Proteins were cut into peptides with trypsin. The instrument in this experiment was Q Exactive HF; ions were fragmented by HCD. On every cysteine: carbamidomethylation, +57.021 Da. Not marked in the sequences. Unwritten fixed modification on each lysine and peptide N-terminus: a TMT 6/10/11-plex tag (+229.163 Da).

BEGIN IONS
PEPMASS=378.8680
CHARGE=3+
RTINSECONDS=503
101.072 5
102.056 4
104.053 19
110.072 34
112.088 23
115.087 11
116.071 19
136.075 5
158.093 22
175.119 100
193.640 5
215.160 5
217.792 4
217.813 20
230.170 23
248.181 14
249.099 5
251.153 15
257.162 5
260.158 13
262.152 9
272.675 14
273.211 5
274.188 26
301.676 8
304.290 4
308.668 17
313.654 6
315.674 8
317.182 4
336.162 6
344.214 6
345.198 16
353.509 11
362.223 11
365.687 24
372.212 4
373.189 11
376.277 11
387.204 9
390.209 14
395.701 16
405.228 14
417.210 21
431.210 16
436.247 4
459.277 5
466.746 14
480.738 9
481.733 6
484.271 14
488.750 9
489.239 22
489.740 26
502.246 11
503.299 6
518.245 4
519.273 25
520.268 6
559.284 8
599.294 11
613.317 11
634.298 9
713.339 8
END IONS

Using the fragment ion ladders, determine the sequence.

The uncharged mass of the precursor at m/z 378.8680 (3+) is 1133.582 Da.

The y ions, taken from the C-terminus, build up from water plus a proton (19.018):
y1 175.119: +156.101 = R
y2 274.188: +99.069 = V
y3 405.228: +131.040 = M
y4 519.273: +114.045 = N
y5 634.298: +115.025 = D
Gap between the last y ion and the whole peptide (MH+): 500.29 = possibly D + R, after taking off the terminal +229.16 (order not shown)

The steps fix <gap 500.29>DNMVR, where a mass stands for residues that they leave open.

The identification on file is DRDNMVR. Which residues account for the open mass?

The gap of 500.29 is (tmt)-DR, calculated 500.291.
The peptide's calculated mass is 1133.581 Da.

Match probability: 99%
Labelled peaks: 175.119: y1 +R, 274.188: y2 +V, 405.228: y3 +M, 519.273: y4 +N, 634.298: y5 +D, 395.701: y6(2+) +R, 345.198: b1 +D, 251.153: b2(2+) +R, 308.668: b3(2+) +D, 365.687: b4(2+) +N, 431.210: b5(2+) +M, 480.738: b6(2+) +V, 158.093: y1-NH3, 257.162: y2-NH3, 502.246: y4-NH3, 484.271: b2-NH3, 599.294: b3-NH3, 713.339: b4-NH3, 373.189: p-NH3(3+), 104.053: Imm-M, 112.088: Imm-R-NH3, 230.170: cleaved tag